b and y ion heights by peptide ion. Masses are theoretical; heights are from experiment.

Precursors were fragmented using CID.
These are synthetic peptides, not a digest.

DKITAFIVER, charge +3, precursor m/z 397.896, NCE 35
122.568 1 b2++, 152.584 1 y2++, 175.119 23 y1+, 179.110 1 b3++,
202.119 20 y3++, 244.129 4 b2+, 258.661 33 y4++, 265.153 9 b5++,
304.162 28 y2+, 332.195 38 y5++, 338.687 17 b6++, 367.713 5 y6++,
403.230 100 y3+, 418.237 9 y7++, 444.763 17 b8++, 458.261 4 b4+,
474.779 9 y8++, 509.284 5 b9++, 516.314 37 y4+, 529.298 36 b5+,
663.382 4 y5+, 676.366 61 b6+, 734.420 1 y6+, 789.451 15 b7+,
888.519 1 b8+

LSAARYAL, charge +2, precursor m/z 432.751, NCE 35
132.102 10 y1+, 201.123 38 b2+, 203.139 4 y2+, 250.153 2 b5++,
261.655 1 y4++, 272.160 2 b3+, 297.174 7 y5++, 331.685 2 b6++,
332.692 10 y6++, 343.198 4 b4+, 366.202 6 y3+, 367.203 44 b7++,
376.208 9 y7++, 499.299 6 b5+, 522.303 8 y4+, 593.341 19 y5+,
662.362 7 b6+, 664.378 100 y6+, 733.399 44 b7+, 751.410 25 y7+

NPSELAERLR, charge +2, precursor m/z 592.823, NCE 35
175.119 36 y1+, 212.103 12 b2+, 288.203 30 y2+, 299.135 5 b3+,
379.238 41 y6++, 428.178 25 b4+, 444.304 96 y3+, 449.225 9 b8++,
487.275 76 y8++, 505.767 17 b9++, 535.801 90 y9++, 541.262 18 b5+,
573.347 13 y4+, 612.299 15 b6+, 644.384 19 y5+, 741.341 41 b7+,
757.468 46 y6+, 886.510 14 y7+, 897.442 33 b8+, 973.543 8 y8+,
1010.527 100 b9+, 1070.595 1 y9+

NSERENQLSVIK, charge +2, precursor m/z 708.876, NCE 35
260.197 3 y2+, 331.125 1 b3+, 344.224 1 y6++, 359.265 2 y3+,
401.245 2 y7++, 429.689 4 b7++, 446.297 3 y4+, 486.231 4 b8++,
487.226 1 b4+, 559.381 7 y5+, 579.281 12 b10++, 608.338 100 y10++,
616.269 5 b5+, 635.823 9 b11++, 651.854 14 y11++, 687.440 27 y6+,
730.311 1 b6+, 801.483 2 y7+, 858.370 4 b7+, 930.525 3 y8+,
971.454 3 b8+, 1058.486 3 b9+, 1086.627 1 y9+, 1157.555 5 b10+,
1215.669 5 y10+, 1270.639 5 b11+

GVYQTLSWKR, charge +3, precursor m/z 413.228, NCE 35
157.097 8 b2+, 175.119 1 y1+, 288.666 3 y4++, 303.214 1 y2+,
320.160 1 b3+, 345.208 1 y5++, 395.732 3 y6++, 448.219 1 b4+,
459.761 6 y7++, 489.293 1 y3+, 532.282 3 b9++, 541.293 100 y8++,
549.267 1 b5+, 576.325 1 y4+, 662.351 1 b6+, 790.457 1 y6+

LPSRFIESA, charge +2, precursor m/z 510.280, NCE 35
177.087 21 y2+, 211.144 7 b2+, 298.176 2 b3+, 301.176 2 b5++,
306.130 9 y3+, 357.719 6 b6++, 361.695 1 y6++, 405.211 1 y7++,
419.214 2 y4+, 422.240 33 b7++, 453.738 100 y8++, 465.756 57 b8++,
566.282 2 y5+, 601.346 7 b5+, 714.430 42 b6+, 722.383 2 y6+,
809.415 19 y7+, 843.472 73 b7+, 906.468 13 y8+

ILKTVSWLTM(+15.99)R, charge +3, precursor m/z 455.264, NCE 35
161.581 1 y2++, 175.119 1 y1+, 178.139 1 b3++, 212.105 6 y3++,
227.175 16 b2+, 268.647 21 y4++, 278.197 1 b5++, 322.154 11 y2+,
355.270 2 b3+, 361.686 15 y5++, 414.753 24 b7++, 423.202 100 y3+,
456.318 1 b4+, 471.295 10 b8++, 505.260 1 y8++, 521.818 2 b9++,
536.286 40 y4+, 555.386 6 b5+, 569.308 78 y9++, 595.336 1 b10++,
625.850 28 y10++, 642.419 14 b6+, 722.365 5 y5+, 809.397 1 y6+,
828.498 23 b7+, 908.466 1 y7+, 941.582 2 b8+, 1009.514 1 y8+

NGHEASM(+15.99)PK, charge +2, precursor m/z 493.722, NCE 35
147.113 1 y1+, 172.072 1 b2+, 244.166 6 y2+, 275.139 1 y5++,
309.131 7 b3+, 372.142 1 b7++, 391.201 3 y3+, 408.189 100 y7++,
420.669 2 b8++, 436.700 13 y8++, 438.173 10 b4+, 478.233 8 y4+,
509.210 4 b5+, 549.270 12 y5+, 596.242 2 b6+, 678.313 25 y6+,
743.278 6 b7+, 815.372 2 y7+, 840.331 2 b8+, 872.393 1 y8+

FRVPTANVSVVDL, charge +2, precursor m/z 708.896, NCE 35
247.129 9 y2+, 304.177 6 b2+, 346.197 17 y3+, 393.716 1 b7++,
403.245 9 b3+, 443.251 2 b8++, 445.266 3 y4+, 486.767 3 b9++,
500.298 2 b4+, 532.298 12 y5+, 536.301 52 b10++, 585.835 100 b11++,
601.346 4 b5+, 631.366 4 y6+, 643.349 65 b12++, 672.383 7 b6+,
745.409 3 y7+, 786.426 8 b7+, 816.446 2 y8+, 885.494 39 b8+,
917.494 1 y9+, 972.526 13 b9+, 1014.547 10 y10+, 1071.595 75 b10+,
1113.615 5 y11+, 1170.663 26 b11+, 1285.690 1 b12+

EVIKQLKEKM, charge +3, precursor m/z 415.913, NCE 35
150.058 6 y1+, 229.118 3 b2+, 268.149 3 y4++, 278.153 3 y2+,
299.682 1 b5++, 342.202 3 b3+, 356.224 1 b6++, 407.196 19 y3+,
452.768 10 y7++, 470.297 2 b4+, 509.310 39 y8++, 535.291 3 y4+,
548.840 100 b9++, 558.844 7 y9++, 598.356 1 b5+, 648.375 1 y5+,
711.440 1 b6+, 776.433 1 y6+, 839.535 1 b7+, 904.528 1 y7+

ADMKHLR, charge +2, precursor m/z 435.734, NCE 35
175.119 9 y1+, 187.071 2 b2+, 277.182 3 y4++, 288.203 8 y2+,
292.136 1 b5++, 318.112 2 b3+, 342.702 100 y5++, 400.216 14 y6++,
425.262 47 y3+, 446.207 1 b4+, 553.357 11 y4+, 583.266 1 b5+,
684.397 4 y5+, 696.350 7 b6+, 799.424 1 y6+

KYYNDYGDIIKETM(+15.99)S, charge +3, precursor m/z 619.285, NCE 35
228.118 1 b3++, 253.085 3 y2+, 285.140 1 b4++, 292.166 1 b2+,
306.139 1 y5++, 354.133 4 y3+, 419.223 4 y7++, 424.185 2 b6++,
452.695 2 b7++, 455.229 3 b3+, 476.736 4 y8++, 483.176 4 y4+,
505.247 3 y9++, 510.209 14 b8++, 566.751 100 b9++, 569.272 5 b4+,
611.271 48 y5+, 623.293 8 b10++, 644.292 2 y11++, 684.299 6 b5+,
687.340 5 b11++, 701.314 2 y12++, 724.355 22 y6+, 751.862 5 b12++,
802.386 27 b13++, 837.439 5 y7+, 847.362 4 b6+, 864.377 4 y14++,
875.903 89 b14++, 904.384 4 b7+, 952.466 1 y8+, 1009.487 1 y9+,
1019.411 21 b8+, 1132.495 11 b9+, 1245.579 2 b10+